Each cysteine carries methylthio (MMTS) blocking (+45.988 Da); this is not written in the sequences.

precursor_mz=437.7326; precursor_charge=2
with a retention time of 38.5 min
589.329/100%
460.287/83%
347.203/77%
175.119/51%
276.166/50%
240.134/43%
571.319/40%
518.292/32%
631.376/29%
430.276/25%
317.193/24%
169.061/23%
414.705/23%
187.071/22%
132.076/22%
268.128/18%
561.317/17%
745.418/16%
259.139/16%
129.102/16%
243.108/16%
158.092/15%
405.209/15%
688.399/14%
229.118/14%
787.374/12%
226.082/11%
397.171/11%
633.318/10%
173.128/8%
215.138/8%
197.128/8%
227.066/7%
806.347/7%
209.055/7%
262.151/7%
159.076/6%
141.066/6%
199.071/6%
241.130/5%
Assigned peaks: 158.092 is y1-NH3, 159.076 is a2, 169.061 is b2-H2O, 175.119 is y1, 187.071 is b2, 229.118 is int VE, 259.139 is y2-NH3, 268.128 is b3-H2O, 276.166 is y2, 347.203 is y3, 397.171 is b4-H2O, 460.287 is y4, 571.319 is y5-H2O, 589.329 is y5, 688.399 is y6, 745.418 is y7
Top candidate: EGVELATR (prob. 99%)
Theoretical neutral mass: 873.4556 Da | Precursor error: -5.7 ppm | Neutral mass: 873.451 Da

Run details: The biological material was derived from Marchantia polymorpha. Protease: trypsin. Tandem mass spectra were obtained on Orbitrap Exploris 480 by means of HCD fragmentation.